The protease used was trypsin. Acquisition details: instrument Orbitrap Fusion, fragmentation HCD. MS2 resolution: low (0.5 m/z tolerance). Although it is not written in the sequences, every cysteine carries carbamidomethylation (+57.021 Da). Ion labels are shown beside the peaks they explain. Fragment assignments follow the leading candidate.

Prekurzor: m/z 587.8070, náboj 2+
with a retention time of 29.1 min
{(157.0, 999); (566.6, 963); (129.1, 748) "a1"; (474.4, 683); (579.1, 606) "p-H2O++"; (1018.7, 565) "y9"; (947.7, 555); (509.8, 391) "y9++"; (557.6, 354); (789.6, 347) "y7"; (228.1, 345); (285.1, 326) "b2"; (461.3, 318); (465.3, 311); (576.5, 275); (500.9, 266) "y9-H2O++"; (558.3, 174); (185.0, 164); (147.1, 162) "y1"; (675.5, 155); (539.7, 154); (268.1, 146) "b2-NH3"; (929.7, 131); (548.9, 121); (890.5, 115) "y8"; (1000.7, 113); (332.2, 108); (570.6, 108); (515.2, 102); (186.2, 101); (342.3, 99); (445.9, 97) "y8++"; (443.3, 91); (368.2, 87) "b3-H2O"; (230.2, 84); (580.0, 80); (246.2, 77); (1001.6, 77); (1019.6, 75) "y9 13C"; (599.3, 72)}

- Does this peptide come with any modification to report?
  No reportable modification.

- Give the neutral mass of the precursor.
  The neutral mass is 1173.599 Da, from (m/z − 1.00728) × 2.

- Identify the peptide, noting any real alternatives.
  1. RQTALDDDLK	98%

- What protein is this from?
  site-specific DNA-methyltransferase (adenine-specific) (Mchl_5634, B7L3F2), residues 238 to 247.

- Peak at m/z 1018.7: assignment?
  It is y9 at m/z 1018.7: the last 9 residues (QTALDDDLK), charge 1+.

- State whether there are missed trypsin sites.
  Missed cleavage count: 1; located after R1.

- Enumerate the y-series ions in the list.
  y1, y7, y8 and y9.